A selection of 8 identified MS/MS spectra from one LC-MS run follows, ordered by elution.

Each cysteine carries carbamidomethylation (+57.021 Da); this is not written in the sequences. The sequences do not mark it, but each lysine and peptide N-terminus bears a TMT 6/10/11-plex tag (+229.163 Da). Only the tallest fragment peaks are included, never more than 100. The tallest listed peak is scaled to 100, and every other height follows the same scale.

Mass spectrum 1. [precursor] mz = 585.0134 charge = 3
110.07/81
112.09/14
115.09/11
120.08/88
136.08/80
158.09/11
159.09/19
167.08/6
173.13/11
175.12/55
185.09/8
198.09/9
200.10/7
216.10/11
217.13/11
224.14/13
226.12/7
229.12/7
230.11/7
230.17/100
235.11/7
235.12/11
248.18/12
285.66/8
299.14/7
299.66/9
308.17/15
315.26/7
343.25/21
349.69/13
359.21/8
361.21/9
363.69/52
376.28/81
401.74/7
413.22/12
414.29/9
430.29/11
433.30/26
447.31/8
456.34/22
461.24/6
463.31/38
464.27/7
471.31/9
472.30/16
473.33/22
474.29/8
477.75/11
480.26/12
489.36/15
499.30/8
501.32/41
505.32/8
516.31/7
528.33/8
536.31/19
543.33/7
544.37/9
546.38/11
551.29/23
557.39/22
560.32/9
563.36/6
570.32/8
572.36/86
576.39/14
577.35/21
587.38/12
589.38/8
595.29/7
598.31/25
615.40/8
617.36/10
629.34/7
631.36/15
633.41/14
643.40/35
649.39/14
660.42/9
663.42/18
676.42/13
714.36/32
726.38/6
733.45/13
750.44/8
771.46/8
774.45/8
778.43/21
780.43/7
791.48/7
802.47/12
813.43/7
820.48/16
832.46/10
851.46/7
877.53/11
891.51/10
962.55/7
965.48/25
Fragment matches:
376.28 y1
463.31 y2
576.39 y3
663.42 y4
791.48 y5
464.27 b2
577.35 b3
676.42 b4
733.45 b5
820.48 b6
891.51 b7
962.55 b8
774.45 y5-NH3
802.47 b6-H2O
198.09 int. GSA-H2O
216.10 int. GSA
230.11 int. SAA
120.08 imm. F
230.17 intact tag
Interpretation: SFLVGSAAQSLSK, confident, 99%
Chemical formula: C73[13C]8H135N17[15N]2O23
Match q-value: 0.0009
Order not shown by the fragments: S1-F2

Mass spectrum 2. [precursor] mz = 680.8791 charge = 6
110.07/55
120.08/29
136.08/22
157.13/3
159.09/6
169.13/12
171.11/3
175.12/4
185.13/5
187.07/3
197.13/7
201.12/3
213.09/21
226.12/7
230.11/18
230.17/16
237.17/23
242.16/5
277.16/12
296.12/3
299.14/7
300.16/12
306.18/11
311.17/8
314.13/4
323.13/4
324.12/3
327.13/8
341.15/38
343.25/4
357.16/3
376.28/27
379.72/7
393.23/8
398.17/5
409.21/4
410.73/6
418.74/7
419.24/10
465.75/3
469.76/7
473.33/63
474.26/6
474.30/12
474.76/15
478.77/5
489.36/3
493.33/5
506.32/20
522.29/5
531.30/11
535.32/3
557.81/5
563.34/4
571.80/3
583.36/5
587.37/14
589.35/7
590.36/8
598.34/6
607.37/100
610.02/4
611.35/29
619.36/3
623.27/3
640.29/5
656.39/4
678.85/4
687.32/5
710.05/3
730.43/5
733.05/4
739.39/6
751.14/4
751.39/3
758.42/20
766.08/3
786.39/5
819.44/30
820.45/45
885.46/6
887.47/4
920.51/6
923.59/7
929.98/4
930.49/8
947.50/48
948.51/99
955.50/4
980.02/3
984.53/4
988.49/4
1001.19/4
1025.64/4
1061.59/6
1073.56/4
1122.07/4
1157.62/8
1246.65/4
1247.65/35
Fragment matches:
376.28 y1
473.33 y2
237.17 y2²⁺
587.37 y3
343.25 b1
474.30 b2
611.35 b3
306.18 b3²⁺
758.42 b4
379.72 b4²⁺
478.77 b6²⁺
571.80 b7²⁺
678.85 b9²⁺
710.05 b14³⁺
1157.62 b16²⁺
469.76 b6-H2O²⁺
583.36 a3
730.43 a4
296.12 int. PDT-H2O
311.17 int. PVN
314.13 int. PDT
687.32 int. PDTVHH
110.07 imm. H
120.08 imm. F
159.09 imm. W
230.17 intact tag
Interpretation: IMHFPTWVDLKGEDSVPDTVHHVVVPVNPK, fairly confident, 90%
Chemical formula: C180[13C]12H298N43[15N]3O49S
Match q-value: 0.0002
Taxon: Mus musculus
Order not shown by the fragments: P5-T6, V8-D9, L10-D14, S15-V16, P17-V27

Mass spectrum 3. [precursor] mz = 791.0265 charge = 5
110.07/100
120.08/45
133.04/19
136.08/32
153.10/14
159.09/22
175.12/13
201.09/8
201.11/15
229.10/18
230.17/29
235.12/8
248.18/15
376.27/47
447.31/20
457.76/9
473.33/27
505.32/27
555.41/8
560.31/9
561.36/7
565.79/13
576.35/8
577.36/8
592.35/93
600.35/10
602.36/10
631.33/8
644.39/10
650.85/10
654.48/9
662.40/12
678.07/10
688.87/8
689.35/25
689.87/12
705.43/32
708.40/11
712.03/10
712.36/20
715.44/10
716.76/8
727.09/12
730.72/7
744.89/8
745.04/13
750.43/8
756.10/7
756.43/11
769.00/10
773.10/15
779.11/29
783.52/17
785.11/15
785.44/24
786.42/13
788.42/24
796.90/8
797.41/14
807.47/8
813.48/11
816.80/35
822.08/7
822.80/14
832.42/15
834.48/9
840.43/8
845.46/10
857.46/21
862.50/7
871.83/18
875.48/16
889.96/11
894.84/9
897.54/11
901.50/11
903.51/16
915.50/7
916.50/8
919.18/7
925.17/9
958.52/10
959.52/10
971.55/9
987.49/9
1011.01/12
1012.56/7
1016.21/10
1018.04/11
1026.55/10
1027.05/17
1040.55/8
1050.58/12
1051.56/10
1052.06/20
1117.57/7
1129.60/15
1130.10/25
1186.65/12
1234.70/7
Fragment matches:
376.27 y1
505.32 y2
592.35 y3
705.43 y4
834.48 y5
555.41 b3
654.48 b4
783.52 b5
769.00 b10²⁺
897.54 b12²⁺
644.39 b13³⁺
678.07 b14³⁺
727.09 b15³⁺
756.10 b16³⁺
785.11 b17³⁺
822.80 b18³⁺
871.83 b19³⁺
925.17 b20³⁺
1016.21 b23³⁺
110.07 imm. H
120.08 imm. F
133.04 imm. C(cam)
230.17 intact tag
756.43 b16³⁺ 13C
785.44 b17³⁺ 13C
Interpretation: VLIVEPEGIKQEHTFSSLFCASDAEISEK, confident, 99%
Chemical formula: C168[13C]12H287N38[15N]3O55S
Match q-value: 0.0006
Taxon: Mus musculus
Order not shown by the fragments: V1-I3, P6-K10, Q11-E12, A21-D23

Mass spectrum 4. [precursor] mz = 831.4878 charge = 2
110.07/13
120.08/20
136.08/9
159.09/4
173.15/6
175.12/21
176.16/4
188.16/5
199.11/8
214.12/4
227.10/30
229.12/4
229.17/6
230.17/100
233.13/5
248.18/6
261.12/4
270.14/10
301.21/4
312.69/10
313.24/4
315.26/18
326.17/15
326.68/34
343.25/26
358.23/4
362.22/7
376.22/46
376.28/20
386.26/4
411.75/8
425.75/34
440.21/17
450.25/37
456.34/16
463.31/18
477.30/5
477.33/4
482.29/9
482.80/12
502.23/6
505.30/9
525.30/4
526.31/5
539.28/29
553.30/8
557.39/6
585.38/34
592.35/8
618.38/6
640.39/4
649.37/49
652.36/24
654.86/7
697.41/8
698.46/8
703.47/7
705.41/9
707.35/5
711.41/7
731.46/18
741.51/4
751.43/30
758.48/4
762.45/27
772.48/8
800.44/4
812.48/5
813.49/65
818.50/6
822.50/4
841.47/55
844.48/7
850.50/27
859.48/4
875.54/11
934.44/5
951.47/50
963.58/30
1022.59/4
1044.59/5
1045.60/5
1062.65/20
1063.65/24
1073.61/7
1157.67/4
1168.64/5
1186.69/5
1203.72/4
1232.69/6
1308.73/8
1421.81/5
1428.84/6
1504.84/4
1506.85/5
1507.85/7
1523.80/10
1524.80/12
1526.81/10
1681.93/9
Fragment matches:
376.28 y1
477.33 y2
640.39 y3
697.41 y4
844.48 y5
1044.59 y7
1157.67 y8
301.21 b1
358.23 b2
505.30 b3
618.38 b4
705.41 b5
818.50 b6
1022.59 b8
477.30 a3
120.08 imm. F
136.08 imm. Y
230.17 intact tag
1045.60 y7 13C
Interpretation: AGFLSLFGYTK, fairly confident, 90%
Chemical formula: C75[13C]8H126N14[15N]2O19
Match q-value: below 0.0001
Taxon: Mus musculus
Order not shown by the fragments: none
Probably co-isolated: LLEIDPYLKPFAADFQR, charge 3, m/z 832.14; its peaks: y1 175.12, y3 450.25, b2 456.34, b3 585.38, b4 698.46, y6 707.35, b5 813.49, y8 951.47, b7 1073.61, b8 1186.69, y9 1308.73, y10 1421.81, y12 1681.93

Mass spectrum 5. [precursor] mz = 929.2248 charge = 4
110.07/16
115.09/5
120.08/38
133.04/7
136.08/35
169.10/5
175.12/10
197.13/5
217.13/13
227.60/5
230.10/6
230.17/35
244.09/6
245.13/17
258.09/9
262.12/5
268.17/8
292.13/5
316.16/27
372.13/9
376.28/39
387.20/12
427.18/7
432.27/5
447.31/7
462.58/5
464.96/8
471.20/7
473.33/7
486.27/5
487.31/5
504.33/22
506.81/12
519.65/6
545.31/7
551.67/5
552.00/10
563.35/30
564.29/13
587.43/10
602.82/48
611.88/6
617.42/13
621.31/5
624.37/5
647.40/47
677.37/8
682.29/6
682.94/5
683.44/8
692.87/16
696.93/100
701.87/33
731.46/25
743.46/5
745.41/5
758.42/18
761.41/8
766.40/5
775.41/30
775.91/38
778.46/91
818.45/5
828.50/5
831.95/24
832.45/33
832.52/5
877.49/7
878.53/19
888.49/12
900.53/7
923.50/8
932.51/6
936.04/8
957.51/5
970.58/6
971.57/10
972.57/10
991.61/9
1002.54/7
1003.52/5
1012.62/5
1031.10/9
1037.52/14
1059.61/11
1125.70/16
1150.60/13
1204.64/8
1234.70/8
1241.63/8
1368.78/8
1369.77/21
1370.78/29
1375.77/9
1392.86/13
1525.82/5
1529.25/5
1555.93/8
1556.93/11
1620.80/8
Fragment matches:
175.12 y1
564.29 y4
677.37 y5
877.49 y7
1037.52 y8
1150.60 y9
1620.80 y13
545.31 b6²⁺
1204.64 b7
602.82 b7²⁺
701.87 b9²⁺
775.41 b10²⁺
831.95 b11²⁺
888.49 b12²⁺
692.87 b9-H2O²⁺
766.40 b10-H2O²⁺
372.13 int. PCN
471.20 int. PCNV
120.08 imm. F
133.04 imm. C(cam)
230.17 intact tag
775.91 b10²⁺ 13C
832.45 b11²⁺ 13C
Interpretation: TKGSPCDPTFILSCAPCNVICSIIFQNR, confident, 99%
Chemical formula: C155[13C]8H263N41[15N]2O47S4
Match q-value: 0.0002
Taxon: Mus musculus
Order not shown by the fragments: T1-C6, P8-T9, S13-A15, P16-V19, S22-I23, F25-N27

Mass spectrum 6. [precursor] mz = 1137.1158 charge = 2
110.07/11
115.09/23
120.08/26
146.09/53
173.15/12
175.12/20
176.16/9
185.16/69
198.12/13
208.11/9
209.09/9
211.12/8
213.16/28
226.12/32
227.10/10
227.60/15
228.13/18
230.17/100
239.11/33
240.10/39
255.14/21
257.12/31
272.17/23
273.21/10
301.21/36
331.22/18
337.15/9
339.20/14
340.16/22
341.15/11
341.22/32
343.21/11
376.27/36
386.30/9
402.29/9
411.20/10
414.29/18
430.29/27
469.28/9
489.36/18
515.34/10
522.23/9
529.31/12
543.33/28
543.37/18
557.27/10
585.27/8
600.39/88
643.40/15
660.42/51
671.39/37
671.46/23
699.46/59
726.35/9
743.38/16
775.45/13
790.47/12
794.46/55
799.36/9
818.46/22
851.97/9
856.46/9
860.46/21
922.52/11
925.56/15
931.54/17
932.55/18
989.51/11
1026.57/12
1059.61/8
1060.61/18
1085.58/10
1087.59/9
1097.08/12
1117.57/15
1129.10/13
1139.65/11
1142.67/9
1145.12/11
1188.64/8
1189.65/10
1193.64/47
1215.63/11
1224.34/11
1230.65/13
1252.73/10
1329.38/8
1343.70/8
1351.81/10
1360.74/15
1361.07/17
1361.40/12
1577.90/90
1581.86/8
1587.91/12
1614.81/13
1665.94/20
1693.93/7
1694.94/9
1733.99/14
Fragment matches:
376.27 y1
489.36 y2
660.42 y4
775.45 y5
922.52 y6
1085.58 y7
301.21 b1
414.29 b2
543.33 b3
671.39 b4
818.46 b5
931.54 b6
1059.61 b7
1188.64 b8
643.40 y4-NH3
273.21 a1
386.30 a2
515.34 a3
790.47 a5
120.08 imm. F
230.17 intact tag
932.55 b6 13C
1189.65 b8 13C
Interpretation: ALEQFLQEYFDGNLK, confident, 99%
Chemical formula: C100[13C]8H163N21[15N]2O30
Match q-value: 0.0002
Taxon: Mus musculus
Order not shown by the fragments: G12-N13

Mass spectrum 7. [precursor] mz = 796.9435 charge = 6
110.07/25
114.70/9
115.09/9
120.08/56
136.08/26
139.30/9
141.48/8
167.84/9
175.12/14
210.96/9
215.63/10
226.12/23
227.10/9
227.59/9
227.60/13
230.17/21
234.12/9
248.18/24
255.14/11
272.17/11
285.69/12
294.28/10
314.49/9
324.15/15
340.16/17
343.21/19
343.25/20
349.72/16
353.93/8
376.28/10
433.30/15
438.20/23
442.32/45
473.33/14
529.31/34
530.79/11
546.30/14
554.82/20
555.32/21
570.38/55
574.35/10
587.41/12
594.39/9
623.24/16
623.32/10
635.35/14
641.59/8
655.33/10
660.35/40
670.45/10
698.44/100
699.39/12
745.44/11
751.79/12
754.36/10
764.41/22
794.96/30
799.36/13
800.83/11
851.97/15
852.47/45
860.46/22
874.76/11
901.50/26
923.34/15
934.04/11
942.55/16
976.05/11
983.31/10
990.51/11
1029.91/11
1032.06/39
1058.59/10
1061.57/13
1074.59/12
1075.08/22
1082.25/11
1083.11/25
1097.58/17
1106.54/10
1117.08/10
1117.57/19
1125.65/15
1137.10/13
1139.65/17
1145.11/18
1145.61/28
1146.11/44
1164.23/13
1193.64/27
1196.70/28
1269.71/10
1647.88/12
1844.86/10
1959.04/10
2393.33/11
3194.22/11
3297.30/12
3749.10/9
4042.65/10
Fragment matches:
175.12 y1
272.17 y2
343.21 y3
529.31 y5
660.35 y6
860.46 y8
1117.57 y10
851.97 y13²⁺
901.50 y14²⁺
1032.06 y16²⁺
1145.11 y18²⁺
1193.64 y19²⁺
343.25 b1
442.32 b2
570.38 b3
698.44 b4
1083.11 b18²⁺
1139.65 b19²⁺
255.14 y2-NH3
1074.59 b18-NH3²⁺
670.45 a4
324.15 int. PPE
340.16 int. PQN
438.20 int. PPEN
120.08 imm. F
230.17 intact tag
1075.08 b18-NH3²⁺ 13C
1145.61 y18²⁺ 13C
1146.11 y18²⁺ 13C2
Interpretation: LVQQPQNASTFINRPALGILPPENFVDKLQESLMSVAPR, fairly confident, 90%
Chemical formula: C209[13C]8H353N55[15N]2O61S
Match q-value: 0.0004
Taxon: Mus musculus
Order not shown by the fragments: P5-G18, P22-E23, N24-F25, D27-L29, Q30-E31, S32-L33, S35-V36

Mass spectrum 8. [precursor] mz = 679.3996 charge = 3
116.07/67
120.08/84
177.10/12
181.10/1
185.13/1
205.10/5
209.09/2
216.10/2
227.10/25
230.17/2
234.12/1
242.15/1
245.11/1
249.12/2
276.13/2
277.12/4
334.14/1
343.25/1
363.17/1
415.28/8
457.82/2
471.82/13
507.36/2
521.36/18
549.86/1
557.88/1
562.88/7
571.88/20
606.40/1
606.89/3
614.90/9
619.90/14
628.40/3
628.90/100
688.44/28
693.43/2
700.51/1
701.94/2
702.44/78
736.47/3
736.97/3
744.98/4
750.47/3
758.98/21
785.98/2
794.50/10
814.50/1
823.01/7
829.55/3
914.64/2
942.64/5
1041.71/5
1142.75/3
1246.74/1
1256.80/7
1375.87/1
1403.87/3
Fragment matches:
116.07 y1
245.11 y2
343.25 b1
700.51 b2
829.55 b3
415.28 b3²⁺
942.64 b4
471.82 b4²⁺
1041.71 b5
521.36 b5²⁺
1142.75 b6
571.88 b6²⁺
1256.80 b7
628.90 b7²⁺
1403.87 b8
702.44 b8²⁺
758.98 b9²⁺
794.50 b10²⁺
823.01 b11²⁺
227.10 y2-H2O
562.88 b6-H2O²⁺
619.90 b7-H2O²⁺
693.43 b8-H2O²⁺
750.47 b9-NH3²⁺
785.98 b10-NH3²⁺
814.50 b11-NH3²⁺
914.64 a4
1375.87 a8
177.10 int. GF-CO
185.13 int. LA
205.10 int. GF
216.10 int. TN
242.15 int. LAG
249.12 int. FE-CO
276.13 int. AGF
277.12 int. FE
334.14 int. GFE
363.17 int. TNF
120.08 imm. F
230.17 intact tag
Interpretation: LKEIVTNFLAGFEP, confident, 99%
Chemical formula: C91[13C]8H156N18[15N]2O25
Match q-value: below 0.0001
Taxon: Mus musculus
Order not shown by the fragments: none

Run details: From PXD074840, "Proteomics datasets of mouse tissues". In terms of species, the sample is from Mus musculus. Sample conditions: strain: C57BL/6N; sex: male and female mixed in TMT set. The digesting enzyme was trypsin. Measured on Orbitrap Exploris 240 (HCD).